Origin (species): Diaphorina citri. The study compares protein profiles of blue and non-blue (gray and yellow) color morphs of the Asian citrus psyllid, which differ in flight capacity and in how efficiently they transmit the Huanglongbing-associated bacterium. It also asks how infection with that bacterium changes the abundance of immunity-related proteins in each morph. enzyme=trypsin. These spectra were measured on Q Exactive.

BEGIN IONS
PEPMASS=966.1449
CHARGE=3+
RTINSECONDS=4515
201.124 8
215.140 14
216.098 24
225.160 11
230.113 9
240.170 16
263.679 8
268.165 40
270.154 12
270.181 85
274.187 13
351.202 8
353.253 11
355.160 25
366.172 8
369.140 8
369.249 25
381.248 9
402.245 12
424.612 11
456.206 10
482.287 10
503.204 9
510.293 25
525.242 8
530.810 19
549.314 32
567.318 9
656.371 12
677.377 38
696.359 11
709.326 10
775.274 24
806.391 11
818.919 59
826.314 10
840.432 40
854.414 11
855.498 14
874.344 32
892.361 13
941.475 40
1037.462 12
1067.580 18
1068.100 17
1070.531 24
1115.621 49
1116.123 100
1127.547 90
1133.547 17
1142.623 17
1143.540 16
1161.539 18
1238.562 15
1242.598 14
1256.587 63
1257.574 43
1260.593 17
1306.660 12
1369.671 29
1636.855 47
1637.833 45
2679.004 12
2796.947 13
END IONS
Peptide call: AVVVPAGETSC[Methylthio]TVPGLIEGETYQFQVR, 99%
Calculated monoisotopic mass: 2895.4147 Da | Mass error: -0.6 ppm | Explained intensity: 46% | Cleavages seen: 13 of 26 | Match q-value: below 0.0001 | Protein match: LOW QUALITY PROTEIN: twitchin-like (LOC103512392, A0A3Q0IZK0) | Organism: Diaphorina citri | Stretches of unproven order: A1-V3, P5-V13, P14-L16, V26-R27
Fragment assignments: internal TV (201.124) | internal VPA (268.165) | b3 (270.181) | y2 (274.187) | internal PAGE (355.160) | b4 (369.249) | internal PGLI (381.248) | y3 (402.245) | internal PAGET (456.206) | internal PGLIE (510.293) | y4 (549.314) | y5 (677.377) | y14++ (818.919) | y6 (840.432) | y7 (941.475) | y8 (1070.531) | y9 (1127.547) | y10 (1256.587) | b13 (1260.593) | y11 (1369.671)